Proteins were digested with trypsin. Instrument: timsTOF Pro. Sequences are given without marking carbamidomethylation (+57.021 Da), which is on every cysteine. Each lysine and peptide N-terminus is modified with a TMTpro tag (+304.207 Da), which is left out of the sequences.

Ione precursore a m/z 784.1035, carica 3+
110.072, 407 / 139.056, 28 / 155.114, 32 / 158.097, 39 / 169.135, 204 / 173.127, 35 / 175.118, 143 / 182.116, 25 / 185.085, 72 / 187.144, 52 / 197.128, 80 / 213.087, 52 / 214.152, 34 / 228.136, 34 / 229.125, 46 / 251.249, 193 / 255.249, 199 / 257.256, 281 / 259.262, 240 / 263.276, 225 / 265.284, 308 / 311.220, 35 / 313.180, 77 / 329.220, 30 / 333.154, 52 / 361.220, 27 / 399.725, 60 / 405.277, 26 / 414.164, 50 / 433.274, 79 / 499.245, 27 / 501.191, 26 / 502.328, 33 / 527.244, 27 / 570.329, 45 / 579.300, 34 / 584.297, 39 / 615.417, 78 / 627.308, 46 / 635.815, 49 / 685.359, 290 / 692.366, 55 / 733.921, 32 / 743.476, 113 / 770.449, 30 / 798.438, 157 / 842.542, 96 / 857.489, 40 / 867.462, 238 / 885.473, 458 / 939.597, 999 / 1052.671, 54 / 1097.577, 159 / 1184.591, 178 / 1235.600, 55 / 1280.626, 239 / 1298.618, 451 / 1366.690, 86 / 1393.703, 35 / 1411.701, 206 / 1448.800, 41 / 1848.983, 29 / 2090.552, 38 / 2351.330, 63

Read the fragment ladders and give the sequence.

Precursor m/z 784.1035 at 3+ works out to 2349.289 Da neutral mass.

y ladder, starting at 19.018 for water plus a proton, read from the C-terminus:
y1 175.118: +156.100 = R
y? 502.328: +327.210 = a gap of unknown composition
y? 615.417: +113.089 = L/I
y? 743.476: +128.059 = Q
y? 842.542: +99.066 = V
y? 939.597: +97.055 = P
y? 1052.671: +113.074 = L/I
Beyond the last y ion, up to the whole peptide (MH+): 1297.62 = a gap of unknown composition

Starting from a proton (1.007), the b series reads from the N-terminus:
b1 433.274: +432.267 = Q with the terminal +304.21
b2 570.329: +137.055 = H
b3 685.359: +115.030 = D
b4 798.438: +113.079 = L/I
b5 885.473: +87.035 = S
b? 1184.591: +299.118 = a gap of unknown composition
b? 1298.618: +114.027 = N
b? 1411.701: +113.083 = L/I
b? 1848.983: +437.282 = a gap of unknown composition

Combined: QHDLS<gap 299.118>NLPVQL<gap 327.210>R. These steps give only the mass of each gap. Mass does not tell L from I, so L stands for either.

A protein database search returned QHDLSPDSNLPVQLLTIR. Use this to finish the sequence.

PDS weighs 299.112, for the gap of 299.118.
LTI weighs 327.216, for the gap of 327.210.
Its calculated mass is 2349.298 Da, and the precursor gives 2349.289.

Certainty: 0.99
Peak assignments:
imm(H): 110.07
int. PV-28: 169.14
y1: 175.12
int. PV: 197.13
int. PD: 213.09
b4^2: 399.73
a1: 405.28
int. PDSN: 414.16
b1: 433.27
y4: 502.33
int. PDSNL: 527.24
b2: 570.33
y5: 615.42
b3: 685.36
y6: 743.48
a4: 770.45
b4: 798.44
y7: 842.54
b5-18: 867.46
b5: 885.47
y8: 939.60
y9: 1052.67
b8: 1184.59
b9-18: 1280.63
b9: 1298.62
b10-18: 1393.70
b10: 1411.70
y13-17: 1448.80
b14: 1848.98